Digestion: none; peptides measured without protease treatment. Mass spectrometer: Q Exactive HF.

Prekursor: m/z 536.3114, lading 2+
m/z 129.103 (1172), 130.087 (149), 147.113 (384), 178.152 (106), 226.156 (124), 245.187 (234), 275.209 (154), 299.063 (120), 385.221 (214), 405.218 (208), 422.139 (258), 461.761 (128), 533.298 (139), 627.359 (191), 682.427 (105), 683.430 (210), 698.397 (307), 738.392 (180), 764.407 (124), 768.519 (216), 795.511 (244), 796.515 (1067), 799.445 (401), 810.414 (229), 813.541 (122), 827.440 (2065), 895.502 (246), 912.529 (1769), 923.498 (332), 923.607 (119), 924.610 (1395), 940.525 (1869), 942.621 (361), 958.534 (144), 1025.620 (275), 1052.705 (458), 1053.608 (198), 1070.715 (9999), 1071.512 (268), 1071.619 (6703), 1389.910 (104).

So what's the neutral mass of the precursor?
Neutral mass = 2 × (m/z − 1.00728) = 1070.608 Da.

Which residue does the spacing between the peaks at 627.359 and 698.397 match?
The two peaks differ by 71.038; this matches alanine (A), residue mass 71.037.

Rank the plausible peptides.
  REVKNAEIL (high, 98%)

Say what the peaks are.
245.187 y2
385.221 b3
627.359 b5
698.397 b6
827.440 b7
940.525 b8
810.414 b7-NH3
405.218 b7-H2O^2
923.498 b8-NH3
461.761 b8-H2O^2
799.445 a7
912.529 a8
1071.619 prec